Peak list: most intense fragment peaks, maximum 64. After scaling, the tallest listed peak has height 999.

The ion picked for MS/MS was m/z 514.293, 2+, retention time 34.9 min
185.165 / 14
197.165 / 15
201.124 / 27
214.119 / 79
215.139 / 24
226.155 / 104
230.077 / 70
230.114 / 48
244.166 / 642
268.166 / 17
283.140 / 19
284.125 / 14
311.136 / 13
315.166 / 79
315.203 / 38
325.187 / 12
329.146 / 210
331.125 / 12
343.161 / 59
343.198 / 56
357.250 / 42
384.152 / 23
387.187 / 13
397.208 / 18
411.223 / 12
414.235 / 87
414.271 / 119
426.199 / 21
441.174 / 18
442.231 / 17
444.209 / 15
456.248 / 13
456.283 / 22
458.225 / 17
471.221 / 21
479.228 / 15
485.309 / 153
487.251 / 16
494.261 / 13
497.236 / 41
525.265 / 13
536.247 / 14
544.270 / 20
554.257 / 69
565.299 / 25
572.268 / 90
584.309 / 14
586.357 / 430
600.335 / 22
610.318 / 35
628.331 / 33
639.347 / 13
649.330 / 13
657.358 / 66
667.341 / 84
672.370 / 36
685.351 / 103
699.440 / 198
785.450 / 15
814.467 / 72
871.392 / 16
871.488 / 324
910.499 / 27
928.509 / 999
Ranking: {"VGGDITAGLPK": "secure"}
Chemical formula: C45H78N12O15
Explained intensity: 77%
Cleavages seen: 9 of 10
Protein match: DNA-directed RNA polymerase subunit beta' (rpoC, Q8KG14)
Position in protein: 1188-1198
Observed mass: 1026.571 Da
Stretches of unproven order: P10-K11
Assignments:
185.165 / 14 (none)
197.165 / 15 (none)
201.124 / 27 (none)
214.119 / 79 (b(3))
215.139 / 24 (internal IT)
226.155 / 104 (y(2)-18)
230.077 / 70 (internal GGD)
230.114 / 48 (internal TAG)
244.166 / 642 (y(2))
268.166 / 17 (internal GLP)
283.140 / 19 (none)
284.125 / 14 (none)
311.136 / 13 (b(4)-18)
315.166 / 79 (none)
315.203 / 38 (none)
325.187 / 12 (none)
329.146 / 210 (b(4))
331.125 / 12 (none)
343.161 / 59 (internal GGDI)
343.198 / 56 (internal ITAG)
357.250 / 42 (y(3))
384.152 / 23 (none)
387.187 / 13 (internal GDIT)
397.208 / 18 (none)
411.223 / 12 (none)
414.235 / 87 (a(5))
414.271 / 119 (y(4))
426.199 / 21 (none)
441.174 / 18 (none)
442.231 / 17 (b(5))
444.209 / 15 (none)
456.248 / 13 (y(10)-17^2)
456.283 / 22 (none)
458.225 / 17 (none)
471.221 / 21 (none)
479.228 / 15 (none)
485.309 / 153 (y(5))
487.251 / 16 (none)
494.261 / 13 (none)
497.236 / 41 (none)
525.265 / 13 (b(6)-18)
536.247 / 14 (none)
544.270 / 20 (none)
554.257 / 69 (none)
565.299 / 25 (none)
572.268 / 90 (none)
584.309 / 14 (none)
586.357 / 430 (y(6))
600.335 / 22 (none)
610.318 / 35 (none)
628.331 / 33 (none)
639.347 / 13 (none)
649.330 / 13 (none)
657.358 / 66 (none)
667.341 / 84 (none)
672.370 / 36 (none)
685.351 / 103 (none)
699.440 / 198 (y(7))
785.450 / 15 (none)
814.467 / 72 (y(8))
871.392 / 16 (none)
871.488 / 324 (y(9))
910.499 / 27 (y(10)-18)
928.509 / 999 (y(10))

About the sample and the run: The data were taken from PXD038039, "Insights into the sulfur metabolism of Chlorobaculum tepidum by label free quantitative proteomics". Biological source: Chlorobaculum tepidum TLS. Sample details: material: extracellular sulfur globules; time: 20 hours post incubation. Digestion of the proteins employed trypsin. Method used for fragmentation: HCD.